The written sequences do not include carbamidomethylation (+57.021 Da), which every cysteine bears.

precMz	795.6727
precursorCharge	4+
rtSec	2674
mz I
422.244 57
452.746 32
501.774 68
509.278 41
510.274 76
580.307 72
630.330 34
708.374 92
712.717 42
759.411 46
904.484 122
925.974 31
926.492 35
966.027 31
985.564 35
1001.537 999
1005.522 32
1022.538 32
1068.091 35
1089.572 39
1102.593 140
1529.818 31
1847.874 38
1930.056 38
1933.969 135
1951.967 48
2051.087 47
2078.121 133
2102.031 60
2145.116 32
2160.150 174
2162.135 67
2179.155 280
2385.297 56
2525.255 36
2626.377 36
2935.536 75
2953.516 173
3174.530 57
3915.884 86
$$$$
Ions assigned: 509.278 [y4]; 580.307 [y5 +A]; 708.374 [y6 +Q]; 904.484 [y8 +PV]; 452.746 [y8++]; 1001.537 [y9 +P]; 1102.593 [y10 +T]; 966.027 [b17++]; 2078.121 [b18 +F]; 2179.155 [b19 +T]; 759.411 [b20+++ +P]; 2162.135 [b19-NH3]; 422.244 [internal PPVQ]; 630.330 [internal PVQAAY]
Proposed peptide: (+43.01)-LLGNVLVCVLAHHFGKEFTPPVQAAYQK
How sure: very weak
Also possible: LLGNVLVCVLAHHFGK(+43.01)EFTPPVQAAYQK, very weak
The doubt is over which residue is modified.
Measured neutral mass: 3178.662 Da

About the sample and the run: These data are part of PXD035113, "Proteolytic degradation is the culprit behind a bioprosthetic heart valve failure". The material is from Homo sapiens. Leaflet tissue homogenised in T-PER with protease inhibitors, acetone precipitation, urea, DTT/iodoacetamide, trypsin digestion, C18 ZipTip desalting; nanoUHPLC C18 (Bruker Fifteen column), timsTOF Pro DDA-PASEF, positive mode. Peptides were generated by digestion with trypsin.